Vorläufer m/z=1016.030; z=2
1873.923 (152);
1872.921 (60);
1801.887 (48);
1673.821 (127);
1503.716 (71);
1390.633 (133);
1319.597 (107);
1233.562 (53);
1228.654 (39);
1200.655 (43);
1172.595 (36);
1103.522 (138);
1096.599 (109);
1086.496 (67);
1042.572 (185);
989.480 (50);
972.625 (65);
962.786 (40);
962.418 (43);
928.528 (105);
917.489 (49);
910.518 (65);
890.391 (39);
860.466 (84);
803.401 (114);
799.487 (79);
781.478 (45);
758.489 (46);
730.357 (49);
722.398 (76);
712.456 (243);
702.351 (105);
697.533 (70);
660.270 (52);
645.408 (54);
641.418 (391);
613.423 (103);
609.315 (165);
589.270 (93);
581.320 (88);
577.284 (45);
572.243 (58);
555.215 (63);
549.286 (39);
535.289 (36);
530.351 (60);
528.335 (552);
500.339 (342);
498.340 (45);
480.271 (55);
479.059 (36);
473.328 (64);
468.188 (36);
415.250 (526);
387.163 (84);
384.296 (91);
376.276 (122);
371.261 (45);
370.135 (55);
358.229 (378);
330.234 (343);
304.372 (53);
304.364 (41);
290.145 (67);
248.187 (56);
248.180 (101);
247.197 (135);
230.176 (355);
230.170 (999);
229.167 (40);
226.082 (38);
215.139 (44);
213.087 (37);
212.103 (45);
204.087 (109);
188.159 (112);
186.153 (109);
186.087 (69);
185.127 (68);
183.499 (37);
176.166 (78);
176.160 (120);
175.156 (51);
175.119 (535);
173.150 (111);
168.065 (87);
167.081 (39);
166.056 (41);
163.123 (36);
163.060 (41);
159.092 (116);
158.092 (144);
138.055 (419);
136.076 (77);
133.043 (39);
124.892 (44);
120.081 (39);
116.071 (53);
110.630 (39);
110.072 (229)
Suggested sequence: [TMT6plex]-QGLLASENWTLGQNDR - 99%
Modifications: a TMT 6/10/11-plex tag on the N-terminus; Calculated mass: 2030.0384 Da; Explained intensity: 57%; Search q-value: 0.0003; Source protein: Unconventional myosin-VIIb (MYO7B, Q6PIF6); Position in protein: 1535-1550; Stretches of unproven order: G12-N14
Ions assigned: [(158.092, "y1-NH3"), (159.092, "imm(W)"), (175.119, "y1"), (185.127, "int LA"), (186.087, "int GQ"), (215.139, "int TL"), (230.170, "cleaved tag"), (290.145, "y2"), (330.234, "a1"), (358.229, "b1"), (387.163, "y3-NH3"), (415.250, "b2"), (500.339, "a3"), (528.335, "b3"), (572.243, "y5-NH3"), (589.270, "y5"), (613.423, "a4"), (641.418, "b4"), (702.351, "y6"), (712.456, "b5"), (781.478, "b6-H2O"), (799.487, "b6"), (803.401, "y7"), (910.518, "b7-H2O"), (928.528, "b7"), (989.480, "y8"), (1042.572, "b8"), (1086.496, "y9-NH3"), (1103.522, "y9"), (1200.655, "a9"), (1228.654, "b9"), (1319.597, "y11"), (1390.633, "y12"), (1503.716, "y13"), (1673.821, "y15")]

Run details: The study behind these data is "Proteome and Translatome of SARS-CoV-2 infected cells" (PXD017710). Source organism: Homo sapiens. The proteins underwent trypsin digestion. Acquired on Q Exactive HF with HCD.